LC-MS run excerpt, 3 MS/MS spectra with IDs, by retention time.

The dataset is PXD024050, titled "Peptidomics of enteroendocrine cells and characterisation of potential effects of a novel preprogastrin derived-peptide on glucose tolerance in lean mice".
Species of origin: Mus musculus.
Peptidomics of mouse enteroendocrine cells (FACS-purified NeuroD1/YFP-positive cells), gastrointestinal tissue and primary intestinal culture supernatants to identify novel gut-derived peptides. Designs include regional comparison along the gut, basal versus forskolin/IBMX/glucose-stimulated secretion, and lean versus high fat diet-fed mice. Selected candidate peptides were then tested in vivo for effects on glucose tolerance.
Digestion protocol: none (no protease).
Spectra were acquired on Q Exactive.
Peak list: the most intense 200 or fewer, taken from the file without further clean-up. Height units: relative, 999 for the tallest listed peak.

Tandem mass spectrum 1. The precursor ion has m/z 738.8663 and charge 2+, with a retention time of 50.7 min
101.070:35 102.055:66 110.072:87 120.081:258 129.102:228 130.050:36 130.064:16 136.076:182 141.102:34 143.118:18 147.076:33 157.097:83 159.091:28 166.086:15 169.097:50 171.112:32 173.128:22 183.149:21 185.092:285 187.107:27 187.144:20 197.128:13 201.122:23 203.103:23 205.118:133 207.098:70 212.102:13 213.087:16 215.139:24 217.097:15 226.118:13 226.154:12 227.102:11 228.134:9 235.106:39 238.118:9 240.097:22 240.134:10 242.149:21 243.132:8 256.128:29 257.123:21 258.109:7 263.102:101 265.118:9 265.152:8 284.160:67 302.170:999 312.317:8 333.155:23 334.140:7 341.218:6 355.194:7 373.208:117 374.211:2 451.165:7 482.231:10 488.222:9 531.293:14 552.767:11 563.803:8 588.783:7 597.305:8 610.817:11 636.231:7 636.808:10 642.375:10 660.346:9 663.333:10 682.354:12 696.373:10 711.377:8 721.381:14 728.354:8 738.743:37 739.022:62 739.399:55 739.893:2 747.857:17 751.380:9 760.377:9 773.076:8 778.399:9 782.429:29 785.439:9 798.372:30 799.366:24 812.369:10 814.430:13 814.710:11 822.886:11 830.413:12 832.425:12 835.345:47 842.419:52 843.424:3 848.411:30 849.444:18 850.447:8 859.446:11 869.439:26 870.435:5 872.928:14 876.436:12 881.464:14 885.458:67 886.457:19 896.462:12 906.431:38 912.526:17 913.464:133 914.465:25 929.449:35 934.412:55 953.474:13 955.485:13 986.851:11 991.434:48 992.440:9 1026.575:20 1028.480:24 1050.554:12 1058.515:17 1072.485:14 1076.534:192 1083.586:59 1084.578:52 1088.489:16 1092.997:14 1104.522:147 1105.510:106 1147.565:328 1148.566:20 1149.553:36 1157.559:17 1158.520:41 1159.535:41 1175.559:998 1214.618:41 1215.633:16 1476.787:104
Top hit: FDMGNNRVGLAPSV, confident
Interpreted peaks: 120.081 immonium F, 129.102 int. VG-CO, 141.102 int. AP-CO, 143.118 int. GL-CO, 157.097 int. VG, 169.097 int. AP, 171.112 int. GL, 185.092 int. PS, 187.107 y2-H2O, 205.118 y2, 235.106 a2, 238.118 int. APS-H2O, 242.149 int. GLA, 256.128 int. APS, 263.102 b2, 284.160 y3-H2O, 302.170 y3, 341.218 int. VGLA, 355.194 y4-H2O, 373.208 y4, 374.211 y4 13C, 451.165 b4, 552.767 b10 2+, 636.808 b12 2+, 642.375 y7, 835.345 b7, 912.526 y9, 934.412 b8, 991.434 b9, 992.440 b9 13C, 1026.575 y10, 1076.534 a10, 1083.586 y11, 1104.522 b10, 1147.565 a11, 1148.566 a11 13C, 1157.559 b11-H2O, 1158.520 b11-NH3, 1175.559 b11, 1214.618 y12

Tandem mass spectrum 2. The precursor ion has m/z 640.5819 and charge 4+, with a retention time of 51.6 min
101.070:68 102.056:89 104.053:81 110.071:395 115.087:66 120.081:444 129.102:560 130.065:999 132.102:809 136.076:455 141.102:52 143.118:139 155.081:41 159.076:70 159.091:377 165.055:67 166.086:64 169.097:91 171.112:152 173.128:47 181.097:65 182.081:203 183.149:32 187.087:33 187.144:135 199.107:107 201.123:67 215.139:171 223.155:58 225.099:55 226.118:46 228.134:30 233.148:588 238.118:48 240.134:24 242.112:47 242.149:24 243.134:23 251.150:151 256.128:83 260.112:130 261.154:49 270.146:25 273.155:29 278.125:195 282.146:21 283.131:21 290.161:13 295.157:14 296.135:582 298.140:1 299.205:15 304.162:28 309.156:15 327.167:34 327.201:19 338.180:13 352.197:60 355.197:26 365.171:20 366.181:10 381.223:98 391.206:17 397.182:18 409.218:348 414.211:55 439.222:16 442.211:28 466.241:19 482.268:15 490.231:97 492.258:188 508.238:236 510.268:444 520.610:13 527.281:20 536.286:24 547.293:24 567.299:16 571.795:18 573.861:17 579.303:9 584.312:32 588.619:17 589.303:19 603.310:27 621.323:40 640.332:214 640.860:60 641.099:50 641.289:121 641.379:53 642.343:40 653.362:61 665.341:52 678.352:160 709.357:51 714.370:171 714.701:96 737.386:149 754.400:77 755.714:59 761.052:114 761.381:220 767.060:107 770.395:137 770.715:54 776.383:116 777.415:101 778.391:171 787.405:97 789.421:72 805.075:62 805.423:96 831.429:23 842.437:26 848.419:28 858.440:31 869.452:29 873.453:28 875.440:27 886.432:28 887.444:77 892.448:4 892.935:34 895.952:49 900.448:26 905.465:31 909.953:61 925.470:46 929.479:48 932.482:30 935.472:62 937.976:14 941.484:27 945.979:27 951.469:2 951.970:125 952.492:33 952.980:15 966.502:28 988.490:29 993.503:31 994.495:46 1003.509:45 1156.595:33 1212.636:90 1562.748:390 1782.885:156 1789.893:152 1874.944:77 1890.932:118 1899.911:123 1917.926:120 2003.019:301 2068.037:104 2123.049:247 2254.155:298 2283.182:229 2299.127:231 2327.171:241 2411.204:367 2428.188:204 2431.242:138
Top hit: ASHLTPAVYARLC(cam)DKTTPTGWTL, fairly confident
Interpreted peaks: 110.071 immonium H, 132.102 y1, 136.076 immonium Y, 141.102 int. PA-CO, 143.118 int. AV-CO, 159.076 b2, 159.091 immonium W, 169.097 int. PA, 171.112 int. AV, 181.097 int. TP-H2O, 199.107 int. TP, 215.139 y2-H2O, 223.155 int. HL-CO, 225.099 int. SH, 233.148 y2, 238.118 int. PTG-H2O, 251.150 int. HL, 256.128 int. PTG, 270.146 int. TPA, 278.125 b3-H2O, 295.157 b6-H2O 2+, 296.135 b3, 304.162 b6 2+, 338.180 int. SHL, 352.197 int. HLT, 381.223 a4, 391.206 b4-H2O, 409.218 b4, 442.211 int. PTGW, 482.268 a5, 492.258 b5-H2O, 510.268 b5, 584.312 b11 2+, 589.303 b6-H2O, 678.352 b7, 714.370 b20 3+, 714.701 b20 3+ 13C, 776.383 b21 3+, 777.415 b8, 778.391 b14 2+, 842.437 b15 2+, 858.440 y8-H2O, 932.482 y16-H2O 2+, 941.484 y16 2+, 993.503 b10-H2O, 1782.885 y15, 2123.049 b20-H2O, 2327.171 b21, 2411.204 b22-NH3, 2428.188 b22

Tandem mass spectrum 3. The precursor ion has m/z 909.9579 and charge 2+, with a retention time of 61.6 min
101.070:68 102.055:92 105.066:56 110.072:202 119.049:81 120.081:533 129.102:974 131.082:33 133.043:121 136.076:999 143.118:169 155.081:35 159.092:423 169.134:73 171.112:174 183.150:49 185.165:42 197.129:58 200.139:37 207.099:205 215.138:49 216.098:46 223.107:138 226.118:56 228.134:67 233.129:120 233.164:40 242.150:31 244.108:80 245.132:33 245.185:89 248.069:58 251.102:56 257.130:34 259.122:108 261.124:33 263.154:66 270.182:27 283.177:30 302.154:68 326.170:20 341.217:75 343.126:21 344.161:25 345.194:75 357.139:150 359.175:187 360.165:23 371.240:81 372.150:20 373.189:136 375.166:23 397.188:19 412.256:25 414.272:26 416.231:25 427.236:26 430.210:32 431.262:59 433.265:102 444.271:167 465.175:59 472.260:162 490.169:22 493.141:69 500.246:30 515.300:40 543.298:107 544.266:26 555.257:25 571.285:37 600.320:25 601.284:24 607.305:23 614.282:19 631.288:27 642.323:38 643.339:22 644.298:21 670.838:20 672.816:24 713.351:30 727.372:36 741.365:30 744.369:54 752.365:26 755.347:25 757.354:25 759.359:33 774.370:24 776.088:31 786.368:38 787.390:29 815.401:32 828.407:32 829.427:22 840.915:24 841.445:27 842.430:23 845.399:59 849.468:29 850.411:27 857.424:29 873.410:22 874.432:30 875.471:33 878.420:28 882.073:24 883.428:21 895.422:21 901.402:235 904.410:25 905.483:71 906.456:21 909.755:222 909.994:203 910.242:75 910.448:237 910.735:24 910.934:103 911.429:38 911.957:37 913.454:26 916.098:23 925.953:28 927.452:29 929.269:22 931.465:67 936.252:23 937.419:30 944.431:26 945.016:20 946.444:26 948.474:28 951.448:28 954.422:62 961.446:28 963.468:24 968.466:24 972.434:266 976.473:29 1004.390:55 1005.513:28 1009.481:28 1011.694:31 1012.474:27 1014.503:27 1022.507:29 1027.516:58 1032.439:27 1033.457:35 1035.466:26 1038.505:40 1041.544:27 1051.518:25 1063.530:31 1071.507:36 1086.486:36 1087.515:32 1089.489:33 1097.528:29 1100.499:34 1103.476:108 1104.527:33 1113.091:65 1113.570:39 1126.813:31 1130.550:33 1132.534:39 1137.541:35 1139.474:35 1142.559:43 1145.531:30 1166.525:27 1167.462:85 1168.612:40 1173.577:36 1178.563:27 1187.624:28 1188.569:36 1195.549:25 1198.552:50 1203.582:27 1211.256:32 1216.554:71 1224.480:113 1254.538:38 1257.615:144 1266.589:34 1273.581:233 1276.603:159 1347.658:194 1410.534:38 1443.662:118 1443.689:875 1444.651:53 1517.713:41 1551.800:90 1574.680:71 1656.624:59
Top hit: VAMGIAGSDAAKNAADMIL, fairly confident
Interpreted peaks: 143.118 a2, 171.112 b2, 216.098 int. AGS, 242.150 int. GIA, 245.185 y2, 302.154 b3, 359.175 b4, 372.150 int. NAAD, 373.189 int. AMGI, 472.260 b5, 515.300 a6, 543.298 b6, 600.320 b7, 713.351 b16-H2O 2+, 873.410 b10, 875.471 y8, 1257.615 b14, 1276.603 y13, 1347.658 y14, 1443.689 b16